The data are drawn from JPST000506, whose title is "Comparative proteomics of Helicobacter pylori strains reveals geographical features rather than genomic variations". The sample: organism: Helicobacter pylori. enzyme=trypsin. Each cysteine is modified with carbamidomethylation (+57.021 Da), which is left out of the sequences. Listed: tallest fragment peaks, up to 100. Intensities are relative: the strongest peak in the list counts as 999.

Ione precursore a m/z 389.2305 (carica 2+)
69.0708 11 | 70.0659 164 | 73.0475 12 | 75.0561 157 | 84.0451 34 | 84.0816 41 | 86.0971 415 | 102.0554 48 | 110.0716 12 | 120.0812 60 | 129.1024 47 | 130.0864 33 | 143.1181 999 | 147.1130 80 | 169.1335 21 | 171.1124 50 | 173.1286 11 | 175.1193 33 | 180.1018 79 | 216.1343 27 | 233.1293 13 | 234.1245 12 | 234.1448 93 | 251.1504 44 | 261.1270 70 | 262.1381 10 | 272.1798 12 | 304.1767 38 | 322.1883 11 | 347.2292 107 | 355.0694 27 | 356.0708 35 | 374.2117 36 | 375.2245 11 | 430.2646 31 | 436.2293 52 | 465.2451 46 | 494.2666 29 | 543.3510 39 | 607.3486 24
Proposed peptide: GILM(+15.99)LSK [secure]
Modified residues: oxidation on M4
Calculated monoisotopic mass: 776.4466 Da
Mass error: -0.2 ppm
Cleavages seen: 5 of 6
Measured neutral mass: 776.446 Da
Residues the ladder does not order: G1-I2
Interpreted peaks:
mz,ion
143.1181,a2
86.0971,L/I immonium
347.2292,y3
234.1448,y2
147.1130,y1
261.1270,internal LM(+15.99)
171.1124,b2
129.1024,y1-H2O
84.0816,K-NH3 immonium
543.3510,y5-CH4SO
304.1767,y5++
374.2117,internal ILM(+15.99)
130.0864,y1-NH3
430.2646,y4-CH4SO
494.2666,y4
216.1343,y2-H2O
607.3486,y5
272.1798,y5-CH4SO++